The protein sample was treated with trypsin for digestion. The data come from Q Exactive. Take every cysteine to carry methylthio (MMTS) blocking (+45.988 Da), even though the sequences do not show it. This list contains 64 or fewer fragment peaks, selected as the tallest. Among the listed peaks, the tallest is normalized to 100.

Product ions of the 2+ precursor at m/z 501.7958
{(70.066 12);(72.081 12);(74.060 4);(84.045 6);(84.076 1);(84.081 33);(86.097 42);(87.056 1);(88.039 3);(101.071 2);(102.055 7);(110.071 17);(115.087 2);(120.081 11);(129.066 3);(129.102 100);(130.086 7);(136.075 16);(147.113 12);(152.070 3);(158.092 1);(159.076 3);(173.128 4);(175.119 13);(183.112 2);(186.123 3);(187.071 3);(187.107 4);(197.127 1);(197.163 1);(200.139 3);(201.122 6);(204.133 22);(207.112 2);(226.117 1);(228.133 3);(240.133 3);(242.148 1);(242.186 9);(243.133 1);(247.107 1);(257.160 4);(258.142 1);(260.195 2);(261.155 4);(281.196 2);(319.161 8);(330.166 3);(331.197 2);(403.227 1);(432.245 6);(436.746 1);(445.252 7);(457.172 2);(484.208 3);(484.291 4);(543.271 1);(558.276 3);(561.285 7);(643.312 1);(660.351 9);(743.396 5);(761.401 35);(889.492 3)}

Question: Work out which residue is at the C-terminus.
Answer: Lysine (K).

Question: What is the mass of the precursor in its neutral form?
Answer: 1001.577 Da = 2 × (m/z − 1.00728).

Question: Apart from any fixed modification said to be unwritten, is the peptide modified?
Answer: No, none.

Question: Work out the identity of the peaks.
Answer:
147.113  y1+ +K
204.133  y2+ +G
319.161  y3+ +D
432.245  y4+ +L
561.285  y5+ +E
660.351  y6+ +V
761.401  y7+ +T
889.492  y8+ +K
445.252  y8++
242.186  b2+ +IK
129.102  y1-H2O+
130.086  y1-NH3+
186.123  y2-H2O+
187.107  y2-NH3+
543.271  y5-H2O+
743.396  y7-H2O+
330.166  int(TVE)
72.081  immonium V
74.060  immonium T
84.045  immonium E-H2O
84.081  immonium K-NH3
86.097  immonium L/I
88.039  immonium D
102.055  immonium E

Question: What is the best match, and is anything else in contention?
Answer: IKTVELDGK (almost certain)

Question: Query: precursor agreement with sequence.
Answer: The m/z calculates to 501.7951, so the error is +1.3 ppm.

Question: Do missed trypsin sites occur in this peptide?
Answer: 1 missed, following K2.